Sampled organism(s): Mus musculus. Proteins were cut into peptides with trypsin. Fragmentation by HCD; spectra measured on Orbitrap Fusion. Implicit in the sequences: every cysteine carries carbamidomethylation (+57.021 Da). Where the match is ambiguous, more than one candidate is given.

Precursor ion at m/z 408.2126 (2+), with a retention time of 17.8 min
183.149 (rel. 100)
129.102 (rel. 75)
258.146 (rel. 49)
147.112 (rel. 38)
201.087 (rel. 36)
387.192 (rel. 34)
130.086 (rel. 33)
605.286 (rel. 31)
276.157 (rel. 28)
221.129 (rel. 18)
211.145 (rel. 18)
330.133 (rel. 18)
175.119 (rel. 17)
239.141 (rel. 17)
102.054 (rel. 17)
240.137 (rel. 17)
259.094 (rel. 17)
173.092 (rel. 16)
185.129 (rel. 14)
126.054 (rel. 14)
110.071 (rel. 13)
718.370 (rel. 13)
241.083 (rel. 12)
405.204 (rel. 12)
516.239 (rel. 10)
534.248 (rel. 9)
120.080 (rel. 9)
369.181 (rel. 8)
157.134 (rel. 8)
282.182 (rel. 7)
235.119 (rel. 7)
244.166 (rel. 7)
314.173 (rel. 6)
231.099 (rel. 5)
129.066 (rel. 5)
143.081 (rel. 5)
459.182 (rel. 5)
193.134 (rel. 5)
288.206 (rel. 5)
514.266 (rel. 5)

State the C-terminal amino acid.
Lysine (K)

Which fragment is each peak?
* 147.11 = y1
* 276.16 = y2
* 405.20 = y3
* 534.25 = y4
* 605.29 = y5
* 718.37 = y6
* 211.15 = b2
* 282.18 = b3
* 129.10 = y1-H2O
* 130.09 = y1-NH3
* 258.15 = y2-H2O
* 387.19 = y3-H2O
* 516.24 = y4-H2O
* 193.13 = b2-H2O
* 183.15 = a2
* 157.13 = internal IA-CO
* 173.09 = internal AE-CO
* 185.13 = internal IA
* 201.09 = internal AE
* 231.10 = internal EE-CO
* 241.08 = internal EE-H2O
* 259.09 = internal EE
* 314.17 = internal IAE
* 330.13 = internal AEE

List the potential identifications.
PIAEEEK
ID confidence: 95%

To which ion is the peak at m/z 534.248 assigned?
Peak at m/z 534.248, assigned y4: the last 4 residues (EEEK), charge 1+.

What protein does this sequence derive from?
Mitochondrial uncoupling protein 4 (Slc25a27, Q9D6D0), residues 2 to 8 (shared; other genes: 1).